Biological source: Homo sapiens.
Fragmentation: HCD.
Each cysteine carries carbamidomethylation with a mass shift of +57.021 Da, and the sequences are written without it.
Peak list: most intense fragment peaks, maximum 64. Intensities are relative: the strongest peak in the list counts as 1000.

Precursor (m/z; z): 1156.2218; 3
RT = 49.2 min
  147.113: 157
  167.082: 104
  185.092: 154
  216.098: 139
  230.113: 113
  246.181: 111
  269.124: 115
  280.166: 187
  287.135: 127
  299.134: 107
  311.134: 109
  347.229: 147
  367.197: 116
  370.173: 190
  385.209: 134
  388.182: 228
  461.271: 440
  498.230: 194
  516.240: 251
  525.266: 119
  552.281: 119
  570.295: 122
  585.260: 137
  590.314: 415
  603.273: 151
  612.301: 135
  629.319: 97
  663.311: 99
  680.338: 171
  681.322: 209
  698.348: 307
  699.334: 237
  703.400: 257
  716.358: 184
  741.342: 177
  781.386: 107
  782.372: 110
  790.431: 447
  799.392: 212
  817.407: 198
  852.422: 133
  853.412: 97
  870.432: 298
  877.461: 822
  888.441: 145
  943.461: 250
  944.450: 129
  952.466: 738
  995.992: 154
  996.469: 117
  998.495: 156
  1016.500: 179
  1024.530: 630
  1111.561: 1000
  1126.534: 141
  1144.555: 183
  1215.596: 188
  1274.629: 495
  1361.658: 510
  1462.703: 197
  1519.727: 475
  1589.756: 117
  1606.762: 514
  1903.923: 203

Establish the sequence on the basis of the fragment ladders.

Given a precursor m/z of 1156.2218 and a charge of 3+, the neutral mass equals 3465.644 Da.

Reading the y ions from the C-terminus, with water plus a proton (19.018) as the start:
y1 147.113: +128.095 = K
y2 246.181: +99.068 = V
y3 347.229: +101.048 = T
y4 461.271: +114.042 = N
y5 590.314: +129.043 = E
y6 703.400: +113.086 = L/I
y7 790.431: +87.031 = S
y8 877.461: +87.030 = S
y9 1024.530: +147.069 = F
y10 1111.561: +87.031 = S
y11 1274.629: +163.068 = Y
y12 1361.658: +87.029 = S
y13 1462.703: +101.045 = T
y14 1519.727: +57.024 = G
y15 1606.762: +87.035 = S
y? 1903.923: +297.161 = residues not identified by this step
Interval from the last y ion to the full peptide (MH+): 1562.73 = residues not identified by this step

b series read N-terminus first; origin at a proton (1.007):
b? 287.135: +286.128 = residues not identified by this step
b? 388.182: +101.047 = T
b? 516.240: +128.058 = Q
b? 603.273: +87.033 = S
b? 716.358: +113.085 = L/I
b? 817.407: +101.049 = T
b? 888.441: +71.034 = A
b? 1016.500: +128.059 = Q
b? 1144.555: +128.055 = Q
b? 1215.596: +71.041 = A

b 1215.596 plus y 1903.923 differs from the neutral mass plus two protons by 348.14 = residues not identified by this step

The steps fix <gap 286.128>TQSLTAQQA<gap 348.14><gap 297.161>SGTSYSFSSLENTVK, where a mass stands for residues that they leave open. L stands for leucine or isoleucine, which have the same mass.

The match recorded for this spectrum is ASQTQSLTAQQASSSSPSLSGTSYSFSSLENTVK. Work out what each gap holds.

ASQ weighs 286.128, for the gap of 286.128.
SSSS weighs 348.128, for the gap of 348.14.
PSL weighs 297.169, for the gap of 297.161.
Peptide mass: 3465.638 Da (calculated).

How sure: 99%
Marked peaks: y1+ = 147.113; int(SP-H2O) = 167.082; int(SP) = 185.092; int(SQ) = 216.098; int(QT) = 230.113; y2+ = 246.181; b3-H2O+ = 269.124; b3+ = 287.135; y3+ = 347.229; b4-H2O+ = 370.173; int(SPSL) = 385.209; b4+ = 388.182; y4+ = 461.271; b5-H2O+ = 498.230; b5+ = 516.240; b6-H2O+ = 585.260; y5+ = 590.314; b6+ = 603.273; b7-H2O+ = 698.348; b7-NH3+ = 699.334; y6+ = 703.400; b7+ = 716.358; y7+ = 790.431; b8-H2O+ = 799.392; b8+ = 817.407; b9-H2O+ = 870.432; y8+ = 877.461; b9+ = 888.441; y18-H2O++ = 943.461; y18++ = 952.466; y19++ = 995.992; b10-H2O+ = 998.495; b10+ = 1016.500; y9+ = 1024.530; y10+ = 1111.561; y22++ = 1126.534; b11+ = 1144.555; b12+ = 1215.596; y11+ = 1274.629; y12+ = 1361.658; y13+ = 1462.703; y14+ = 1519.727; y15+ = 1606.762; y18+ = 1903.923